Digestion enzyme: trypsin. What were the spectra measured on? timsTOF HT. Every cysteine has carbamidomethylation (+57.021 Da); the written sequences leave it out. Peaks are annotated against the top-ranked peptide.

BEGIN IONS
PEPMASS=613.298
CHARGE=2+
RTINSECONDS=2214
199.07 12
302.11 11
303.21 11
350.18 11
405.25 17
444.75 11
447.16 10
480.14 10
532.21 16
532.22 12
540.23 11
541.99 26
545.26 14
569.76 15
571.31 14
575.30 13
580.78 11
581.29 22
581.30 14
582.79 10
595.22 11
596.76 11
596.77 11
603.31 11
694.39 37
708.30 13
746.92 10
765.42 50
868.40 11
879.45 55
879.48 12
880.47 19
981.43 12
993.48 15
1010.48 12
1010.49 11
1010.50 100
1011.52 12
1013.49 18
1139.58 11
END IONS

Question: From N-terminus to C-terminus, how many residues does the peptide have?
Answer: 11 residues.

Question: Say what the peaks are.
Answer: 303.21 (y3); 581.30 (y5); 694.39 (y6); 765.42 (y7); 879.45 (y8); 1010.50 (y9); 532.22 (b5); 993.48 (y9-17); 199.07 (b2-17)

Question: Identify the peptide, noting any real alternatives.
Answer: SQMNALDYVGK
Confidence in the match: very strong

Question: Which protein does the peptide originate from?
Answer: DNA-directed RNA polymerase subunit beta (NEF87_002137, A0ABY6HSL7), residues 286 to 296.

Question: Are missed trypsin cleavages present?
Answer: None present.

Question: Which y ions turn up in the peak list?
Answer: y3, y5, y6, y7, y8 and y9.